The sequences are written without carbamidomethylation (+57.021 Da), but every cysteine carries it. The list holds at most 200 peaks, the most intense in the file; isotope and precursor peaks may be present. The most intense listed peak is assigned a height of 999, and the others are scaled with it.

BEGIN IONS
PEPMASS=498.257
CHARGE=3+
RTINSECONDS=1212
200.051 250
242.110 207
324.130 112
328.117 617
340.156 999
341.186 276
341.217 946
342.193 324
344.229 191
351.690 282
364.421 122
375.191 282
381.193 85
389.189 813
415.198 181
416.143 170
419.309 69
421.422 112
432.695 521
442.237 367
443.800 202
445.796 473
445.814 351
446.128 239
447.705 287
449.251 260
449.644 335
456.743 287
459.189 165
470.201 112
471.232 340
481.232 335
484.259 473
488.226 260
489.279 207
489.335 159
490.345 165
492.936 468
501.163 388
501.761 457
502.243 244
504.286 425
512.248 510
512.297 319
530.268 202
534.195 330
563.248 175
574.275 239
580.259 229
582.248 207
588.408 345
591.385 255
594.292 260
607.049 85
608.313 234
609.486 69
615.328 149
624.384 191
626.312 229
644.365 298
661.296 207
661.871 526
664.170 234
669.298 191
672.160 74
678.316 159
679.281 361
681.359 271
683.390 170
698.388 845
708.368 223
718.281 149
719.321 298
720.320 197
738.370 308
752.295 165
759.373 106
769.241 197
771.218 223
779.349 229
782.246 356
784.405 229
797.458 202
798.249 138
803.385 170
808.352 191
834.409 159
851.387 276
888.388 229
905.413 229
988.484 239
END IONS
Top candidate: QLMDHAVAGTQPPK (prob. 0.90)
Mods: none | Theoretical neutral mass: 1491.7504 Da | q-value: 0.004 | Protein match: OmdA-family protein (CCNA_01299, A0A0H3C7M3) | Location: 126-139 | Precursor neutral mass: 1491.749 Da
Labelled peaks: y7-NH3^2+ 341.186; y3 341.217; b7-H2O^2+ 389.189; b4-H2O 470.201; b4 488.226; y12^2+ 626.312; b6-H2O 678.316; b6-NH3 679.281; y7-NH3 681.359; y7 698.388; y8 797.458; b9-H2O 905.413

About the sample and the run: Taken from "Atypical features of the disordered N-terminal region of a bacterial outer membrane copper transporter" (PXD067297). Sample from Caulobacter vibrioides NA1000. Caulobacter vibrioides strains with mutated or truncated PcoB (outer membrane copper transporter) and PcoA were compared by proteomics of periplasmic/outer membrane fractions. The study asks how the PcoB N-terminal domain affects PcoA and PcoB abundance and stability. The sample: strain: NA1000; medium: PYE. Protein cleavage by trypsin. Instrument of acquisition: timsTOF Pro.